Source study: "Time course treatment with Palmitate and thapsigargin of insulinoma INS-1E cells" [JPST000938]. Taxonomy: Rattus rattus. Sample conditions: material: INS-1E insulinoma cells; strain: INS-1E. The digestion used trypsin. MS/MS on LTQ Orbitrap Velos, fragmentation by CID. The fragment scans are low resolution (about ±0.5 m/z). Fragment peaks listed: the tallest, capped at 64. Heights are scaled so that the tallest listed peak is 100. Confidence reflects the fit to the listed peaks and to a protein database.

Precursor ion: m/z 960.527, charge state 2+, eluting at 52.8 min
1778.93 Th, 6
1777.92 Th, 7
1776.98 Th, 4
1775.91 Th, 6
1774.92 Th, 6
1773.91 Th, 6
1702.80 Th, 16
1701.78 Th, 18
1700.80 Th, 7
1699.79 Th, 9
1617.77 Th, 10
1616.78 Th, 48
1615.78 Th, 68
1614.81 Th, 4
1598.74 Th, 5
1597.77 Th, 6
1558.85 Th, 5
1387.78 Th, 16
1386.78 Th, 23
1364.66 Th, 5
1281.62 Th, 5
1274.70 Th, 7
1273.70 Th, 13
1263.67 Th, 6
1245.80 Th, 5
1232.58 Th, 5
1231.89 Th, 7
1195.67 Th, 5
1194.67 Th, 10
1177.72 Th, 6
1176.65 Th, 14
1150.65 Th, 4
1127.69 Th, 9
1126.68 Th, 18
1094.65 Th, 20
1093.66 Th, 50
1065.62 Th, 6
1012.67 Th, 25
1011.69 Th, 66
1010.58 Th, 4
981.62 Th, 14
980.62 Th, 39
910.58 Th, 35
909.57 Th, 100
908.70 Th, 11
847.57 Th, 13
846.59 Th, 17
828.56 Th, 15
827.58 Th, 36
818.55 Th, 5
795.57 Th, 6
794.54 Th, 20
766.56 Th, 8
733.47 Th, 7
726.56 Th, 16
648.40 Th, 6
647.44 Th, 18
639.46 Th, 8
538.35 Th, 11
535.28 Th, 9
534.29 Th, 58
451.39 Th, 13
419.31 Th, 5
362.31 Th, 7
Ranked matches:
1. [iTRAQ8plex]-GGDLFDAITSSTK[iTRAQ8plex] (0.60)
2. [iTRAQ8plex]-GGDLFDAITSTSK[iTRAQ8plex] (0.30)
The evidence is split between these peptides.
Observed mass: 1919.039 Da
Annotated peaks (top candidate):
b_6 909.57
y_7 1011.69
b_3 534.29
b_8 1093.66
b_7 980.62
y_5 827.58
b_6 M+1 910.58
y_7 M+1 1012.67
y_10 1386.78
b_8 M+1 1094.65
b_5 794.54
b_4 647.44
y_8 1126.68
y_4 726.56
y_10 M+1 1387.78
y_5 M+1 828.56
b_7 M+1 981.62
b_9-H2O 1176.65
y_1 451.39
y_9 1273.70
b_9 1194.67
y_8 M+1 1127.69
b_3 M+1 535.28
y_3 639.46
a_5 766.56
b_1 362.31
y_9 M+1 1274.70
b_5 M+1 795.57
a_8 1065.62
b_10-H2O 1263.67
b_4 M+1 648.40
b_9 M+1 1195.67
y_12 1558.85
b_2 419.31
b_10 1281.62